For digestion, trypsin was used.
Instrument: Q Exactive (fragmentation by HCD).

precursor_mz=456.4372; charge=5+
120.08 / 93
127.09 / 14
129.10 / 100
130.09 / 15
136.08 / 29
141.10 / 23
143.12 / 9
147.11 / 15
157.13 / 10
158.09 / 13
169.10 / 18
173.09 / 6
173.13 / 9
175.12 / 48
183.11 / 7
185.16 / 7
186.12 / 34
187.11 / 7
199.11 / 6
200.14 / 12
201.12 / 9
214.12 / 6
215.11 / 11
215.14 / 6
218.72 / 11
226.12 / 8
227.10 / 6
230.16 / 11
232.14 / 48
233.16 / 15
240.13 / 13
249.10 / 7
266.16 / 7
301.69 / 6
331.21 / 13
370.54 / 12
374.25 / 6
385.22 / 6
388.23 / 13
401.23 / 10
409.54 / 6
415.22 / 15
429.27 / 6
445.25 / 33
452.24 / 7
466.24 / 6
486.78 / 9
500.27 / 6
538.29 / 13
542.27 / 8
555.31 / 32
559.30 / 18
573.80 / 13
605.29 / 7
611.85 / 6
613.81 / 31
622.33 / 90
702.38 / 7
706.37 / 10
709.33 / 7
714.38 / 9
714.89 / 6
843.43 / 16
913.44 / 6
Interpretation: NVNEHKEAIPFRHFNGGVGR
Posterior probability: 0.99
Modifications: none
Chemical formula: C100H152N34O28
Calculated mass: 2277.1515 Da
Precursor error: -0.8 ppm
Cleavages seen: 13 of 19
Order not shown by the fragments: N1-V2, N3-E7, A8-I9
Labelled peaks: {"120.08": "immonium F", "622.33": "y11^2+", "175.12": "y1", "232.14": "y2", "186.12": "a2", "445.25": "y5", "613.81": "y11-NH3^2+", "559.30": "y6", "843.43": "y8", "415.22": "y11^3+", "158.09": "y1-NH3", "538.29": "internal PFRH", "331.21": "y3", "573.80": "y10^2+", "388.23": "y4", "215.11": "y2-NH3", "401.23": "internal PFR", "706.37": "y7", "714.38": "y13^2+", "542.27": "y6-NH3", "266.16": "internal HK", "500.27": "y9^2+", "214.12": "b2", "466.24": "internal HKEA"}